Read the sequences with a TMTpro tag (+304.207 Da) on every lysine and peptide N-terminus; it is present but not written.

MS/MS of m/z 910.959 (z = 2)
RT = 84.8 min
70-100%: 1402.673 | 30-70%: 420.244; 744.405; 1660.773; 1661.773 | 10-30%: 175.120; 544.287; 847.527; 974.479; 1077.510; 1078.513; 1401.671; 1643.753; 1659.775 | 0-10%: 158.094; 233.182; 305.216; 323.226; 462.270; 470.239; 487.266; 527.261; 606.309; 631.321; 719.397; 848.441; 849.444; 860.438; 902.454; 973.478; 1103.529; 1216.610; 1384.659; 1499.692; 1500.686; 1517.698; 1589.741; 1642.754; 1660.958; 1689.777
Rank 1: DGELENDISGPSAGR
Match probability: 99%
Formula: C68[13C]7H122N20[15N]2O30
Share of listed intensity explained: 36%
Cleavages seen: 9 of 14
Organism: Mus musculus
Neutral mass: 1819.903 Da
Peak labels: 175.120 y(1) | 487.266 y(5) | 544.287 y(6) | 631.321 y(7) | 744.405 y(8) | 973.478 y(10) | 1401.671 y(14) | 420.244 b(1) | 606.309 b(3) | 719.397 b(4) | 848.441 b(5) | 1077.510 b(7) | 158.094 y(1)-NH3 | 470.239 y(5)-NH3 | 527.261 y(6)-NH3 | 305.216 intact tag | 1078.513 b(7) iso1

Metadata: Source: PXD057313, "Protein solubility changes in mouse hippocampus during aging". Source organism: Mus musculus. The sample was digested using trypsin. The measurements used Orbitrap Exploris 480 as the mass spectrometer and HCD for fragmentation.